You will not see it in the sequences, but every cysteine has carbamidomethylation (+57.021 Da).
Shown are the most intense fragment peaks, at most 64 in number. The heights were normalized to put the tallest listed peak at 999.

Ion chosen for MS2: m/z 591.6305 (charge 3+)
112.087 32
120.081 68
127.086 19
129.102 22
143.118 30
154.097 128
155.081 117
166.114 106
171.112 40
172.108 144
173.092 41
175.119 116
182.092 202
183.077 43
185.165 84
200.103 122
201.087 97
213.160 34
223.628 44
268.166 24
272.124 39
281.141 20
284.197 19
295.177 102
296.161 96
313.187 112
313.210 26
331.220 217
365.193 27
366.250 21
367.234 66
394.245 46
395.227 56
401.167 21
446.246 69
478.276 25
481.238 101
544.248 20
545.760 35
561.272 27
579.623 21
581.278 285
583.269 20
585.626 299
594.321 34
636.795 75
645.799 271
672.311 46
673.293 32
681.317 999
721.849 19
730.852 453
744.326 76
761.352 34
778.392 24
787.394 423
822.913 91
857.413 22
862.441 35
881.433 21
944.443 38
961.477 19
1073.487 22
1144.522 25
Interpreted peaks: {"112.09": "imm. R-NH3", "143.12": "internal-VA-CO", "166.11": "y2++", "171.11": "internal-VA", "172.11": "a2", "173.09": "internal-AE-CO", "175.12": "y1", "182.09": "b2-H2O", "183.08": "b2-NH3", "185.17": "internal-LV-CO", "200.10": "b2", "201.09": "internal-AE", "213.16": "internal-LV", "223.63": "y3++", "272.12": "internal-AEA", "281.14": "y4++", "284.20": "internal-ALV", "295.18": "b3-H2O", "296.16": "b3-NH3", "313.19": "b3", "313.21": "y2-H2O", "331.22": "y2", "394.25": "b4-H2O", "395.23": "b4-NH3", "401.17": "internal-AEAE", "446.25": "y3", "481.24": "y8++", "544.25": "y4-NH3", "545.76": "y9++", "561.27": "y4", "581.28": "y10++", "585.63": "p-H2O+++", "594.32": "b6-H2O", "636.80": "y11-H2O++", "645.80": "y11++", "672.31": "y5-H2O", "673.29": "y5-NH3", "681.32": "y12++", "721.85": "y13-H2O++", "730.85": "y13++", "744.33": "y6-NH3", "761.35": "y6", "778.39": "y14-H2O++", "787.39": "y14++", "822.91": "y15++", "857.41": "y7-NH3", "881.43": "b9-H2O", "944.44": "y8-NH3", "961.48": "y8", "1073.49": "y9-NH3", "1144.52": "y10-NH3"}
Ranking:
1. QALVAEAESIAEDDRR - 0.99
Mass error: -0.2 ppm | Share of listed intensity explained: 90% | Backbone bonds with an ion: 13 of 15 | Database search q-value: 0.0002 | Observed mass: 1771.870 Da | Residues whose order the peaks leave open: S9-I10, A11-E12

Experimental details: Protein cleavage by trypsin. These are HCD spectra acquired on Orbitrap Exploris 480.